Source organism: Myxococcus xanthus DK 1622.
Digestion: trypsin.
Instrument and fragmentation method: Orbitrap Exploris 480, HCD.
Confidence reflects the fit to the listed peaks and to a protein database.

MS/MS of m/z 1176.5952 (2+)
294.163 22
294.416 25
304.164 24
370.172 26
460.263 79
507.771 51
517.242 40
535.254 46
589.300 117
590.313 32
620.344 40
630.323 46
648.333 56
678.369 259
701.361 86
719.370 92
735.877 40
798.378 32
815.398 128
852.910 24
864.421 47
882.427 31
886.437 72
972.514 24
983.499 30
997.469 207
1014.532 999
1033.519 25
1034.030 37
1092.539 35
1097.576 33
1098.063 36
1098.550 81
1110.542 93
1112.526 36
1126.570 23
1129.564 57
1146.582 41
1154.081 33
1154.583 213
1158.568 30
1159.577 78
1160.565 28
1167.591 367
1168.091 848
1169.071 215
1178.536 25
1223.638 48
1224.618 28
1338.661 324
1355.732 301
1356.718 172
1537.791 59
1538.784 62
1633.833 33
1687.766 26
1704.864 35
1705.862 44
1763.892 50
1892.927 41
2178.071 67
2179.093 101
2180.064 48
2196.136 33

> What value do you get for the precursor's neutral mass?
Multiplying (m/z − 1.00728) by 2 gives a neutral mass of 2351.176 Da.

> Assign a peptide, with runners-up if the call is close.
TGGATFLAYDLIDKAPEERER
Chance of being right: 0.99

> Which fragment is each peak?
y(2) at 304.16, b(5)-H2O at 370.17, y(3) at 460.26, b(6)-H2O at 517.24, b(6) at 535.25, y(4) at 589.30, a(7) at 620.34, b(7)-H2O at 630.32, b(7) at 648.33, y(11)²⁺ at 678.37, b(8)-H2O at 701.36, b(8) at 719.37, y(12)²⁺ at 735.88, y(6)-NH3 at 798.38, y(6) at 815.40, b(9)-H2O at 864.42, b(9) at 882.43, y(7) at 886.44, b(10) at 997.47, y(8) at 1014.53, y(17)²⁺ at 1033.52, y(17)²⁺ 13C at 1034.03, b(11)-H2O at 1092.54, y(19)²⁺ at 1097.58, b(11) at 1110.54, y(9)-NH3 at 1112.53, y(9) at 1129.56, precursor-H2O²⁺ at 1167.59, precursor-NH3²⁺ at 1168.09, b(12) at 1223.64, y(10)-H2O at 1224.62, b(13) at 1338.66, y(11) at 1355.73, b(15) at 1537.79, b(15) 13C at 1538.78, y(13) at 1633.83, y(14) at 1704.86, y(14) 13C at 1705.86, b(17) at 1763.89, b(18) at 1892.93, b(20) at 2178.07, b(20) 13C at 2179.09

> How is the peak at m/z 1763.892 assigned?
The ion observed at m/z 1763.892 is b(17). It represents the first 17 residues (TGGATFLAYDLIDKAPE), charge 1+.

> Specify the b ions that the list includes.
b6, b7, b8, b9, b10, b11, b12, b13, b15, b17, b18 and b20.

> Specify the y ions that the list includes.
y2, y3, y4, y6, y7, y8, y9, y11, y12, y13, y14, y17 and y19.